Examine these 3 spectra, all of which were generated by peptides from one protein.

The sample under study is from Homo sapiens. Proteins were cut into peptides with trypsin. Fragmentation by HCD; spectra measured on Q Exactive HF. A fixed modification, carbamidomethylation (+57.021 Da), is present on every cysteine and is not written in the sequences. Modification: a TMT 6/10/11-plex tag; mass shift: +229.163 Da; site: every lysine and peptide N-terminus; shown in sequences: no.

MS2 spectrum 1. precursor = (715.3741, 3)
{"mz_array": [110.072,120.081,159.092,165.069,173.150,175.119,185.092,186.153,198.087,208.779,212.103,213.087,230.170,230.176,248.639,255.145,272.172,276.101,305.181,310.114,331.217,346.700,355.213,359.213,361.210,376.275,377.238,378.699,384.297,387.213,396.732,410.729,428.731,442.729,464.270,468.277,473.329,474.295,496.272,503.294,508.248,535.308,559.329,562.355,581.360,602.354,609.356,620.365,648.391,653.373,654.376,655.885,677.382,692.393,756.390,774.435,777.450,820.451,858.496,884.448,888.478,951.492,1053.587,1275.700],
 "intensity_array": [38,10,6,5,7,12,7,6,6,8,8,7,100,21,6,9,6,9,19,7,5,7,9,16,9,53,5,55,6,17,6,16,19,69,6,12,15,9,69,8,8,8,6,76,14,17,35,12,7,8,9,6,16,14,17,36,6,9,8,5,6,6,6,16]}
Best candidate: EHIM[Oxidation]QMLQNPDWK (99%)
Explained peaks: 110.072 immonium H; 159.092 immonium W; 185.092 int. PD-CO; 212.103 int. NP; 213.087 int. PD; 230.170 cleaved tag; 248.639 b2++; 276.101 int. M[Oxidation]Q; 305.181 b3++; 331.217 a1+; 359.213 b1+; 376.275 y1+; 378.699 b4++; 442.729 b5++; 468.277 a2+; 496.272 b2+; 508.248 b6++; 562.355 y2+; 581.360 a3+; 609.356 b3+; 677.382 y3+; 692.393 b4-CH4SO+; 756.390 b4+; 774.435 y4+; 820.451 b5-CH4SO+; 884.448 b5+; 888.478 y5+; 951.492 b6-CH4SO+

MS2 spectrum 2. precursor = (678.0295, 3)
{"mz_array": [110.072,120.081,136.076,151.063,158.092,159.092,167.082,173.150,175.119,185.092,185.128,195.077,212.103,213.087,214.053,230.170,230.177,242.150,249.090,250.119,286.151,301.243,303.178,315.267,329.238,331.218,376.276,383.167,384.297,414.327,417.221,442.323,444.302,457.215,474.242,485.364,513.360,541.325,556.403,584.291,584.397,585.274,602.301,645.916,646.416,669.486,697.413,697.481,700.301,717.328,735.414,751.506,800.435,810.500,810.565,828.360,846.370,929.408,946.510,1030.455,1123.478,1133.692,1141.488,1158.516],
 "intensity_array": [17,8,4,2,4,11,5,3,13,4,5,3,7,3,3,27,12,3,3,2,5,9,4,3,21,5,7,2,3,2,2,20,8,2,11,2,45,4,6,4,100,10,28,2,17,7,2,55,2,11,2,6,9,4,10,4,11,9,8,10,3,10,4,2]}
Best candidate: VIAALLQTM[Oxidation]EDQGNQR (99%)
Explained peaks: 158.092 y1-NH3+; 175.119 y1+; 185.128 int. IA; 230.170 cleaved tag; 242.150 int. LQ; 249.090 int. TM[Oxidation]; 286.151 y2-NH3+; 301.243 a1+; 303.178 y2+; 329.238 b1+; 414.327 a2+; 417.221 y3+; 442.323 b2+; 457.215 y4-NH3+; 474.242 y4+; 485.364 a3+; 513.360 b3+; 556.403 a4+; 584.397 b4+; 585.274 y5-NH3+; 602.301 y5+; 669.486 a5+; 697.481 b5+; 700.301 y6-NH3+; 717.328 y6+; 810.565 b6+; 828.360 y7-H2O+; 846.370 y7+; 929.408 y8-CH4SO+; 1030.455 y9-CH4SO+; 1158.516 y10-CH4SO+

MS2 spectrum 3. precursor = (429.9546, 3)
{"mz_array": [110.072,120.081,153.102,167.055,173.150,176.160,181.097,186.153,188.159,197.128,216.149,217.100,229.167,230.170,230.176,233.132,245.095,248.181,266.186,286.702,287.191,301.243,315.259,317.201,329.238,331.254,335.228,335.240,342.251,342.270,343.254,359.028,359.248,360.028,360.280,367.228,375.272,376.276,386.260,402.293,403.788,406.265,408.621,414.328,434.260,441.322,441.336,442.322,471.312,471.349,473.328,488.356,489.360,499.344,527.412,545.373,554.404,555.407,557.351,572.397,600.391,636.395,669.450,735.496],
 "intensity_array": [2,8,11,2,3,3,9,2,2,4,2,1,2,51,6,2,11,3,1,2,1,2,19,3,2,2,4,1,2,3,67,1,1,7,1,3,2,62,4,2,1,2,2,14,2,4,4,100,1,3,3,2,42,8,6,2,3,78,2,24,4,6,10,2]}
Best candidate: LVLPM[Oxidation]IK (99%)
Explained peaks: 217.100 int. PM[Oxidation]-CO; 230.170 cleaved tag; 245.095 int. PM[Oxidation]; 315.259 a1+; 335.228 y4-CH4SO++; 343.254 b1+; 359.248 y1-NH3+; 367.228 y4++; 376.276 y1+; 408.621 parent-CH4SO+++; 414.328 a2+; 442.322 b2+; 471.349 y2-H2O+; 489.360 y2+; 527.412 a3+; 555.407 b3+; 572.397 y3-CH4SO+; 636.395 y3+; 669.450 y4-CH4SO+; 735.496 b5-CH4SO+

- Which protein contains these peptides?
  Importin-5 (IPO5, O00410).

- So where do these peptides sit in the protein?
  LVLPMIK (354-360), EHIMQMLQNPDWK (361-373), VIAALLQTMEDQGNQR (442-457).

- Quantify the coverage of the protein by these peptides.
  36/1097 residues (3%).